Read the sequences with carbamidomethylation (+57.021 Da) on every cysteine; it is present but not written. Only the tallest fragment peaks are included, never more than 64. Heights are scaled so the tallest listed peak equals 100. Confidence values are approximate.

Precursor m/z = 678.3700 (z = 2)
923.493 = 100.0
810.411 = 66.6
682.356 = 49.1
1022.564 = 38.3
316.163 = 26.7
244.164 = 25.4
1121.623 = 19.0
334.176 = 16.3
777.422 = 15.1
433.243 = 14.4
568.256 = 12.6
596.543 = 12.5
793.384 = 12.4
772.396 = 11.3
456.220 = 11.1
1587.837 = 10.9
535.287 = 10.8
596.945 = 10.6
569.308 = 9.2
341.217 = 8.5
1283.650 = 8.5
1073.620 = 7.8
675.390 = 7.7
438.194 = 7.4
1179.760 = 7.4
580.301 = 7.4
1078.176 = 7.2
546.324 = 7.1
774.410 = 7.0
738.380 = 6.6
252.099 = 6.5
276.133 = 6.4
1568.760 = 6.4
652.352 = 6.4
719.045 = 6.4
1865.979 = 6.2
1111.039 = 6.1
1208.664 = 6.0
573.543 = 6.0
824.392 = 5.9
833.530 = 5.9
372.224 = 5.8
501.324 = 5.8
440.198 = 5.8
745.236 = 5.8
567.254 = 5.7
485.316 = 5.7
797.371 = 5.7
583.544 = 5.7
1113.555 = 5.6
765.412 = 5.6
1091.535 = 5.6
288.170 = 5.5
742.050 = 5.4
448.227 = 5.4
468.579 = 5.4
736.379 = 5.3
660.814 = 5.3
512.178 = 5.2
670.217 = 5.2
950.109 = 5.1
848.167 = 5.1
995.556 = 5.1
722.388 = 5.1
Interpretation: FSVVLQFYQPK (high, 99%)
Modifications: none; Molecular formula: C67H98N14O16; Monoisotopic mass: 1354.7285 Da; Share of listed intensity explained: 56%; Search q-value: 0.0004; Protein match: Fanconi anemia group I protein homolog (Fanci, Q8K368); Location: 915-925; Observed mass: 1354.725 Da; Stretches of unproven order: P10-K11
Fragment ions: y2 at 244.164, y3 at 372.224, y4 at 535.287, y5 at 682.356, y6 at 810.411, y7 at 923.493, y8 at 1022.564, y9 at 1121.623, y10 at 1208.664, b3 at 334.176, b4 at 433.243, b5 at 546.324, y6-NH3 at 793.384, b3-H2O at 316.163, internal QF at 276.133, internal VLQ at 341.217, internal QFYQ at 567.254

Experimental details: The sample comes from Mus musculus. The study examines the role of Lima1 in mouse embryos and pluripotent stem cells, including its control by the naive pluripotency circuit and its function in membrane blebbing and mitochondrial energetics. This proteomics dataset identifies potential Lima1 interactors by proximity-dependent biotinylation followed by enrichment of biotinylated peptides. Proximity-biotinylated lysates (1 mg) digested with LysC/trypsin; biotinylated peptides enriched with anti-biotin antibody beads; C18 Stage tips; nanoElute C18 90 min gradient; timsTOF Pro positive mode PASEF. Conditions of this sample: treatment: proximity-dependent biotinylation of Lima1 interactors; extract: anti-biotin antibody enrichment of biotinylated peptides. Digestion was done with trypsin. Mass spectrometer: timsTOF Pro. Processing: isotope clusters collapsed and converted to charge 1; other peaks left as measured.